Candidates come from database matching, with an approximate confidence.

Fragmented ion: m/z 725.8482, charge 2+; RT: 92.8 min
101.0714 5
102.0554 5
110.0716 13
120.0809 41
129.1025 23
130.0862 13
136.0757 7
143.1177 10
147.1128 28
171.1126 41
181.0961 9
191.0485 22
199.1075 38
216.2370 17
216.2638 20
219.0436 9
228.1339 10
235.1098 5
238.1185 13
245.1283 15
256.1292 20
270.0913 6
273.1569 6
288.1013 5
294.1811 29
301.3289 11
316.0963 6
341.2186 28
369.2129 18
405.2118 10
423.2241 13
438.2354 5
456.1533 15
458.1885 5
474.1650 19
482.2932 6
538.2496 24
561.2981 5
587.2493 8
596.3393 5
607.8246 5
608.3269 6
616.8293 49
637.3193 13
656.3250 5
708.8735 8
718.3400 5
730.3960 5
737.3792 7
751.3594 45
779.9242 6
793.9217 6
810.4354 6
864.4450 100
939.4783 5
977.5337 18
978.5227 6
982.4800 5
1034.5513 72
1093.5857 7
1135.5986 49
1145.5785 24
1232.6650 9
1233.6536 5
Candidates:
1. DCPTGILNVDEFK (confidence 99%)
PTMs: none; Elemental formula: C63H99N15O22S; Intensity explained: 78%; Backbone bonds with an ion: 11 of 12; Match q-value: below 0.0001; Protein: Neuron-specific calcium-binding protein hippocalcin (Hpca, P84075); Organism: Mus musculus; Observed mass: 1449.682 Da
Fragment annotation:
101.0714 5 unassigned
102.0554 5 E immonium
110.0716 13 unassigned
120.0809 41 F immonium
129.1025 23 y1-H2O
130.0862 13 y1-NH3
136.0757 7 unassigned
143.1177 10 internal GI-CO
147.1128 28 y1
171.1126 41 internal GI
181.0961 9 internal PT-H2O
191.0485 22 a2
199.1075 38 internal PT
216.2370 17 unassigned
216.2638 20 unassigned
219.0436 9 b2
228.1339 10 internal LN
235.1098 5 unassigned
238.1185 13 internal PTG-H2O
245.1283 15 unassigned
256.1292 20 internal PTG
270.0913 6 unassigned
273.1569 6 unassigned
288.1013 5 a3
294.1811 29 y2
301.3289 11 unassigned
316.0963 6 b3
341.2186 28 internal ILN
369.2129 18 internal PTGI
405.2118 10 y3-H2O
423.2241 13 y3
438.2354 5 unassigned
456.1533 15 b5-H2O
458.1885 5 internal NVDE
474.1650 19 b5
482.2932 6 unassigned
538.2496 24 y4
561.2981 5 unassigned
587.2493 8 b6
596.3393 5 internal PTGILN
607.8246 5 y11-H2O²⁺
608.3269 6 y11-H2O²⁺ M+1
616.8293 49 y11²⁺
637.3193 13 y5
656.3250 5 unassigned
708.8735 8 unassigned
718.3400 5 unassigned
730.3960 5 unassigned
737.3792 7 unassigned
751.3594 45 y6
779.9242 6 unassigned
793.9217 6 unassigned
810.4354 6 unassigned
864.4450 100 y7
939.4783 5 unassigned
977.5337 18 y8
978.5227 6 unassigned
982.4800 5 unassigned
1034.5513 72 y9
1093.5857 7 unassigned
1135.5986 49 y10
1145.5785 24 unassigned
1232.6650 9 unassigned
1233.6536 5 unassigned

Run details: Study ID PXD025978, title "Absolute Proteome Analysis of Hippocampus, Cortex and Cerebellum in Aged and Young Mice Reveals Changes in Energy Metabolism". The sample is from Mus musculus. Sample details: strain: C57BL/10J; extract: SDS lysate, MED FASP LysC and trypsin digest. Enzyme used for proteolysis: trypsin. Fragmentation was carried out by HCD, with Q Exactive HF as the instrument.